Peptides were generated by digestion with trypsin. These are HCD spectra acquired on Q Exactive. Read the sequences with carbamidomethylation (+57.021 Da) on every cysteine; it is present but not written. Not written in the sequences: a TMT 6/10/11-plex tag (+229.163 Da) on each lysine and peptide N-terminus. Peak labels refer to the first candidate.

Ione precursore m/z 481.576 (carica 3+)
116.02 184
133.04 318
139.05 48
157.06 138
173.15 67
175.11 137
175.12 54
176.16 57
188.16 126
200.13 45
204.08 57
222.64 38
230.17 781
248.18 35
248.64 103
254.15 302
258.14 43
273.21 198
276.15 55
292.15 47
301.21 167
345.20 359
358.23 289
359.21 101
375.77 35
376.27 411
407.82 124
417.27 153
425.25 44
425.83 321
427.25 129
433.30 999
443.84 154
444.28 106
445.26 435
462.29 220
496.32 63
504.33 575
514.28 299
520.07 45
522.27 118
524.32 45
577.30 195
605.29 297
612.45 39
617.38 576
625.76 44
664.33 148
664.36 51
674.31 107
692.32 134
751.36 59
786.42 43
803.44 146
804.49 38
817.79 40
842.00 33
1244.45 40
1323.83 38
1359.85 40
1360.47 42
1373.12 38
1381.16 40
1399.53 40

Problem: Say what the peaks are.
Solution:
mz,ion
376.27,y(1) +K
433.30,y(2) +G
504.33,y(3) +A
664.36,y(4) +C
301.21,b(1) +A
358.23,b(2) +G
445.26,b(3) +S
605.29,b(4) +C
692.32,b(5) +S
427.25,b(3)-H2O
674.31,b(5)-H2O
273.21,a(1)
417.27,a(3)
577.30,a(4)
664.33,a(5)
133.04,immonium C(cam)
230.17,tag ion

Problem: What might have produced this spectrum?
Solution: AGSCSSCAGK (very high, 99%)

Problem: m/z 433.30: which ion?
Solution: m/z 433.30 corresponds to y(2), i.e. the last 2 residues (GK), charge 1+.

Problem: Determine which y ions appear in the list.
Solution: y1, y2, y3 and y4.

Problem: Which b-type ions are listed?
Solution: b1, b2, b3, b4 and b5.